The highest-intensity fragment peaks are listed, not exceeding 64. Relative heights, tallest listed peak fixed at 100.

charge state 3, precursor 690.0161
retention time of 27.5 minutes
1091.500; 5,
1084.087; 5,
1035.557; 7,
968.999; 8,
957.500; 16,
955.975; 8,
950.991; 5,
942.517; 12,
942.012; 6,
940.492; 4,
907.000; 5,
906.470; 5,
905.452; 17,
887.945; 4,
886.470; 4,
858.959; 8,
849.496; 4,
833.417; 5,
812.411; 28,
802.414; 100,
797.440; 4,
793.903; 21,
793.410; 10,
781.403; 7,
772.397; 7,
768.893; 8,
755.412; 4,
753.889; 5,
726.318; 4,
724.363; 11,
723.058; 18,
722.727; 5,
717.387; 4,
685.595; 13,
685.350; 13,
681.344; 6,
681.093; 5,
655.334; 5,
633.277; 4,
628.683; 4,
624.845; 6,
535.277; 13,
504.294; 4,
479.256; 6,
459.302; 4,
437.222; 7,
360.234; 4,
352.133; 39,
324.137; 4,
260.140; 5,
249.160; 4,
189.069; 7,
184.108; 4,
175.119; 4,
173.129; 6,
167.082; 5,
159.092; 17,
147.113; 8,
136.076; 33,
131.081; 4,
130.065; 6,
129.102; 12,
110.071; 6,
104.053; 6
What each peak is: 175.12 -> y1+ +R, 624.85 -> y10++, 753.89 -> y12++ +EE, 802.41 -> y13++ +P, 858.96 -> y14++ +I, 940.49 -> y15++ +Y, 969.00 -> y16++ +G, 189.07 -> b2+ +MG, 352.13 -> b3+ +Y, 793.41 -> y13-H2O++, 793.90 -> y13-NH3++, 324.14 -> a3+, 104.05 -> M immonium, 136.08 -> Y immonium
Best hit: MGYIPEEGEELRIGRYR
How sure: fairly confident, 90%
Monoisotopic mass: 2067.0208 Da; Mass error: +2.8 ppm; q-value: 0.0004; Protein: HlyC/CorC family transporter (Amuc_0555, B2UP23); Position in protein: 401-417

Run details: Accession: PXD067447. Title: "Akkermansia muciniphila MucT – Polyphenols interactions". Organism: Akkermansia muciniphila ATCC BAA-835. Proteins were subjected to digestion with trypsin. MS instrument: Orbitrap Exploris 480 | fragmentation: HCD.